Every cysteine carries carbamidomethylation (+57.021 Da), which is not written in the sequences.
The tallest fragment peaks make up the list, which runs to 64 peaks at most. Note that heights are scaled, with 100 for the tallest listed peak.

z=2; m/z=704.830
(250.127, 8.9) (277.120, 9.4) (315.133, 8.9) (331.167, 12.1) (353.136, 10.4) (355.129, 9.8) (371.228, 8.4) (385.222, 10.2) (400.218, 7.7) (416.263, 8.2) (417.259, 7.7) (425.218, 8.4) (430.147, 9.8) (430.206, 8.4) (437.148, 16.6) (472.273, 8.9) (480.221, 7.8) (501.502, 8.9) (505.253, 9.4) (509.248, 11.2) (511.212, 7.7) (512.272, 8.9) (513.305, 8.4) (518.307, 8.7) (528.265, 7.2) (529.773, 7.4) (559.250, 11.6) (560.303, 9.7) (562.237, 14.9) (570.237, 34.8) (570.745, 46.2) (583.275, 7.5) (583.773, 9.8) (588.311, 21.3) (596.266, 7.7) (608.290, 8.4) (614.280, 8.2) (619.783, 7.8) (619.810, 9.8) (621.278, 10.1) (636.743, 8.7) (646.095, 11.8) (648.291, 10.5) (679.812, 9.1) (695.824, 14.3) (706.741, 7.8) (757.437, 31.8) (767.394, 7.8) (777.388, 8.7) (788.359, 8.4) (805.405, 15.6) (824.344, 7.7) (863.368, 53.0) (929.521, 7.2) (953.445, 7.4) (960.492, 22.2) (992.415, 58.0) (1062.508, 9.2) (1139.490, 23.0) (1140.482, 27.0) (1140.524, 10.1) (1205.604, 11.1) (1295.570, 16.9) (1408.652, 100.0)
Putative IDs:
  IGVFECDENAVR, firm
PTMs: only the fixed ones
Chemical formula: C59H93N17O21S
Intensity explained: 39%
Bond coverage: 6 of 11
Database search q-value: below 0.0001
Source protein: Acetate kinase (ackA, Q577H6)
Species: Brucella abortus
Observed mass: 1407.645 Da
Order not shown by the fragments: C6-D7, E8-R12
Ion assignments: y(5) (588.311) | y(7) (863.368) | y(8) (992.415) | y(9) (1139.490) | y(9)++ (570.237) | y(10)++ (619.783) | y(11) (1295.570) | y(11)++ (648.291) | p-H2O++ (695.824) | p (1408.652) | int. ENA (315.133) | int. FEC (437.148)

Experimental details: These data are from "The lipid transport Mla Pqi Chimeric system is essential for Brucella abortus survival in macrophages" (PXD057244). This sample is of Brucella abortus origin. Peptides were produced with trypsin as the protease. Tandem mass spectra were obtained on timsTOF Pro.